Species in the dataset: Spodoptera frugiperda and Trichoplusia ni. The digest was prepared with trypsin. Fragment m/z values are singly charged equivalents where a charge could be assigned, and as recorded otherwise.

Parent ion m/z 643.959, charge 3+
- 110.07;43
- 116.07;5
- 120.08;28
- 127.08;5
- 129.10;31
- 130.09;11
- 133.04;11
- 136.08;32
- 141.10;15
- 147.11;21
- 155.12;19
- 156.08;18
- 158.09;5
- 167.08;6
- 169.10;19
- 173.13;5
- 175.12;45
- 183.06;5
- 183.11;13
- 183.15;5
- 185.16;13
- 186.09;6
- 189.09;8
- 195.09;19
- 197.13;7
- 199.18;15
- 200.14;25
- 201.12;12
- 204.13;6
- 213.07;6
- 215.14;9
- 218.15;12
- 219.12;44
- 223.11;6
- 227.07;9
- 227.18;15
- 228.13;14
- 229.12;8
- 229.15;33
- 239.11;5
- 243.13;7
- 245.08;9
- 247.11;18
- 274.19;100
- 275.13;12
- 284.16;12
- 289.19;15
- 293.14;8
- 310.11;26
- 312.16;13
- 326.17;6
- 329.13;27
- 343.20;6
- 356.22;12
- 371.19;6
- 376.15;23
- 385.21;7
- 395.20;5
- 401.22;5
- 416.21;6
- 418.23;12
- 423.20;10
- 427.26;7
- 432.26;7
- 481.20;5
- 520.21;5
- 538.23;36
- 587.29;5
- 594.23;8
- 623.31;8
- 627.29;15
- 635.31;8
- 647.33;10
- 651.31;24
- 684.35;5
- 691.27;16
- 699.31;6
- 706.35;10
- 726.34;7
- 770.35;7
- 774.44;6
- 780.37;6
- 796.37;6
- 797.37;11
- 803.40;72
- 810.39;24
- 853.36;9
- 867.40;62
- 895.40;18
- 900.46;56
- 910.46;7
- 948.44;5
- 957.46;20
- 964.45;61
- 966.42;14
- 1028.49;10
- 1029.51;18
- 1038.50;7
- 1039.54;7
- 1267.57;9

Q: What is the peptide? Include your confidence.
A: GHDIDIEDAPPAYM(ox)DVR
P(correct): 99%
Close rivals: none

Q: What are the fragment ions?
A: 175.12 is y1+ | 274.19 is y2+ | 699.31 is y5+ | 770.35 is y6+ | 867.40 is y7+ | 964.45 is y8+ | 195.09 is b2+ | 310.11 is b3+ | 423.20 is b4+ | 538.23 is b5+ | 651.31 is b6+ | 966.42 is b9+ | 158.09 is y1-NH3+ | 635.31 is y5-CH4SO+ | 706.35 is y6-CH4SO+ | 803.40 is y7-CH4SO+ | 900.46 is y8-CH4SO+ | 520.21 is b5-H2O+ | 395.20 is a4+ | 623.31 is a6+ | 481.20 is int(HDID) | 691.27 is int(PPAYM(ox)D) | 110.07 is imm H | 136.08 is imm Y

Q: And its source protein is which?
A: UHRF1-binding protein 1-like isoform X1 (LOC118271114, A0A9R0DQT8, Spodoptera frugiperda), residues 555 to 571; it is shared, with other genes numbering 2.

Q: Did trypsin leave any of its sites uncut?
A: No, none.